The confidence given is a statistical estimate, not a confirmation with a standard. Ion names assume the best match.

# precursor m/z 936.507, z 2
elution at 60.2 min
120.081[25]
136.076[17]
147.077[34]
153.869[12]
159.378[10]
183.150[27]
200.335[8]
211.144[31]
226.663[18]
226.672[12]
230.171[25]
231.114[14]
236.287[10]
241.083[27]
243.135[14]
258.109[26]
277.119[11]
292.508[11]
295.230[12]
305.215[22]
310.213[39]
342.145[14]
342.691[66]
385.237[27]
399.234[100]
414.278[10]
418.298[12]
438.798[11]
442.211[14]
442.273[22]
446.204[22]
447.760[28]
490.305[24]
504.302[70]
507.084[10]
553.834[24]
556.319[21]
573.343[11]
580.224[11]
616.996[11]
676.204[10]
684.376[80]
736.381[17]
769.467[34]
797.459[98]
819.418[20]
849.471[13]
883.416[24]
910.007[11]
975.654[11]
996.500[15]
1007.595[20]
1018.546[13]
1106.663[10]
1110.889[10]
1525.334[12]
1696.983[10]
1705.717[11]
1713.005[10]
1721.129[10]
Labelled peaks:
m/z 147.077: y1
m/z 442.273: b1
m/z 556.319: b2
m/z 684.376: b3
m/z 797.459: b4
m/z 1007.595: b6
m/z 504.302: b6²⁺
m/z 1106.663: b7
m/z 553.834: b7²⁺
m/z 258.109: y2-H2O
m/z 414.278: a1
m/z 769.467: a4
m/z 310.213: PLV internal
m/z 120.081: imm(F)
m/z 305.215: tag ion
Ranked matches:
1. (tmtpro)-HNQLPLVIEFTEQ - 0.99
Modified residues: a TMTpro tag on the N-terminus
Share of listed intensity explained: 39%
Bond coverage: 7 of 12
Protein: Protein disulfide-isomerase (P4HB, P07237)
Species: Homo sapiens
Neutral mass: 1870.999 Da
Specificity: one end was not made by the enzyme

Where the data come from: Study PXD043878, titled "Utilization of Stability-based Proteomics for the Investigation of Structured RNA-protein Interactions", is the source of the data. The biological material was derived from Homo sapiens. The sample: strain: LNCaP; material: nuclear lysate. Proteolysis was carried out with trypsin. Mass spectrometer Orbitrap Exploris 480, fragmentation HCD.